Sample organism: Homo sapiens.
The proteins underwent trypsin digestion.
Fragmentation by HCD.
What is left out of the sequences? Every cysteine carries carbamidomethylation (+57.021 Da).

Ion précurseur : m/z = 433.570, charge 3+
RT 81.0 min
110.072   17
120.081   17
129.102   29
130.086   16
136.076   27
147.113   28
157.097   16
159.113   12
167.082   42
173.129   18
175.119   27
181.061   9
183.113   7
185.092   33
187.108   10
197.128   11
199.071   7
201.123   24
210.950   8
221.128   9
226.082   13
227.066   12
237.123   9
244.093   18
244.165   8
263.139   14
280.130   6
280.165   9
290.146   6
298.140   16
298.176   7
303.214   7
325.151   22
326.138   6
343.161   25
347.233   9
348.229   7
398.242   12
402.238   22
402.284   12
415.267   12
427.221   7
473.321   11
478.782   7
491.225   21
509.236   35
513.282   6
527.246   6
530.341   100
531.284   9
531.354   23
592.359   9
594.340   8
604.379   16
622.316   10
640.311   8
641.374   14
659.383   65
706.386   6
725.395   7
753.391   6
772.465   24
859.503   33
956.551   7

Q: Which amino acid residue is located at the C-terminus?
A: Lysine (K)

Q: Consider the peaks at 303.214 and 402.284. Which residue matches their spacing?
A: Here the gap is 99.070, a match for valine (V) with its residue mass of 99.068.

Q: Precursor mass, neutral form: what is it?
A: Neutral mass = 3 × (m/z − 1.00728) = 1297.688 Da.

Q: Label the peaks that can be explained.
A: y1 +K at 147.113 | y2 +R at 303.214 | y3 +V at 402.284 | y4 +A at 473.321 | y5 +G at 530.341 | y6 +E at 659.383 | y7 +L at 772.465 | y8 +S at 859.503 | y9 +P at 956.551 | y9(2+) at 478.782 | b2 +QD at 244.093 | b3 +V at 343.161 | b5 +PS at 527.246 | y1-H2O at 129.102 | y1-NH3 at 130.086 | y6-H2O at 641.374 | b2-H2O at 226.082 | b2-NH3 at 227.066 | b3-H2O at 325.151 | b3-NH3 at 326.138 | b5-H2O at 509.236 | b6-H2O at 622.316 | int PS-CO at 157.097 | int PS-H2O at 167.082 | int SL-CO at 173.129 | int SL-H2O at 183.113 | int PS at 185.092 | int VP at 197.128 | int SL at 201.123 | int PSL-H2O at 280.165 | int PSL at 298.176 | int PSLE at 427.221

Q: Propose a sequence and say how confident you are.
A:
1. QDVPSLEGAVRK - good

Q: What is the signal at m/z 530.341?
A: The peak at m/z 530.341 is y5: the last 5 residues (GAVRK), charge 1+.

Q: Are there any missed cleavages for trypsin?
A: 1 (after R11).